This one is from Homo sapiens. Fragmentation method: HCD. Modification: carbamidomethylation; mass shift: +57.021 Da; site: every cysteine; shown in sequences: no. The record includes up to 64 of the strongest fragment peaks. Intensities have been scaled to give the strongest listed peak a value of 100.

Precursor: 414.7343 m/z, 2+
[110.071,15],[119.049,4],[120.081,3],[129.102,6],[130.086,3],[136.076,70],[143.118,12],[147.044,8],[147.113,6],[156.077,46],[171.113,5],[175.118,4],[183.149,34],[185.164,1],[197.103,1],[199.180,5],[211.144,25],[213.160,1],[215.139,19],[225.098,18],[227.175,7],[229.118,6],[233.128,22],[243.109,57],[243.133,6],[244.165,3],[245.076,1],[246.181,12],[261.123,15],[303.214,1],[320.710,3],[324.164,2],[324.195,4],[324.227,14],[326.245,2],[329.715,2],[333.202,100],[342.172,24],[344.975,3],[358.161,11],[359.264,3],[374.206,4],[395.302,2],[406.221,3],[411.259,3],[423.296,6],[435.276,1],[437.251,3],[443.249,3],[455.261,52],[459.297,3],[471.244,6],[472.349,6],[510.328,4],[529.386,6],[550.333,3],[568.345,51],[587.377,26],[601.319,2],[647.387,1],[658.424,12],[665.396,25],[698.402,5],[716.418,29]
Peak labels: 156.077 y1 +H, 243.109 y2 +S, 455.261 y4 +LV, 568.345 y5 +L, 665.396 y6 +P, 333.202 y6++, 261.123 b2 +YP, 374.206 b3 +L, 225.098 y2-H2O, 324.164 y3-H2O, 437.251 y4-H2O, 550.333 y5-H2O, 647.387 y6-H2O, 324.195 y6-H2O++, 233.128 a2, 406.221 p-NH3++, 183.149 internal PL-CO, 185.164 internal LV-CO, 199.180 internal LL-CO, 211.144 internal PL, 213.160 internal LV, 227.175 internal LL, 324.227 internal PLL, 326.245 internal LLV, 423.296 internal PLLV, 510.328 internal PLLVS, 110.071 imm. H, 136.076 imm. Y
Top candidate: YPLLVSH [0.99]
Formula: C40H61N9O10 | Error: -0.1 ppm | Explained intensity: 70% | Protein match: G-protein coupled receptor 55 (GPR55, Q9Y2T6) | Species: Homo sapiens | Observed mass: 827.454 Da | Residues the ladder does not order: L4-V5